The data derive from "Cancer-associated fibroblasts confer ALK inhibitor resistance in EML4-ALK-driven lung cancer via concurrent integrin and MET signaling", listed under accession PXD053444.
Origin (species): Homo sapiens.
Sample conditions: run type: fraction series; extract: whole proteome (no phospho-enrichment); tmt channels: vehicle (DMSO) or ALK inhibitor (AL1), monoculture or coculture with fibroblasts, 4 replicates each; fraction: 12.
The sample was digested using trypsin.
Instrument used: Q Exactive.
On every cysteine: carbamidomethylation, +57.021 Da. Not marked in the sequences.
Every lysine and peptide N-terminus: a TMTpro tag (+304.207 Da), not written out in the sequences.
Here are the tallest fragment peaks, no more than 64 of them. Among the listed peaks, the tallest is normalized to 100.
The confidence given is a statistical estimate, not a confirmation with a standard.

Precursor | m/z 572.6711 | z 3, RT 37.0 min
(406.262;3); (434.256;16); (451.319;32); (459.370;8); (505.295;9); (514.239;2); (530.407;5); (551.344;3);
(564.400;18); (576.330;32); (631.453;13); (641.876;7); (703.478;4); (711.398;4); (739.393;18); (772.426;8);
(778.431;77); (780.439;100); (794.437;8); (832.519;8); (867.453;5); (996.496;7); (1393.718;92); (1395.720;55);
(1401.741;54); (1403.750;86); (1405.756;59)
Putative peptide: EAAYQERLK [0.99]
Elemental formula: C64[13C]14H128N16[15N]4O22
Theoretical neutral mass: 1714.9863 Da
Precursor error: +3.0 ppm
Cleavages seen: 8 of 8
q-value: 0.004
Species: Homo sapiens
Observed mass: 1714.991 Da
Ion assignments: 451.319 = y1 | 564.400 = y2 | 641.876 = y8 2+ | 434.256 = b1 | 505.295 = b2 | 576.330 = b3 | 739.393 = b4 | 867.453 = b5 | 996.496 = b6 | 703.478 = y3-NH3 | 832.519 = y4-NH3 | 406.262 = a1 | 711.398 = a4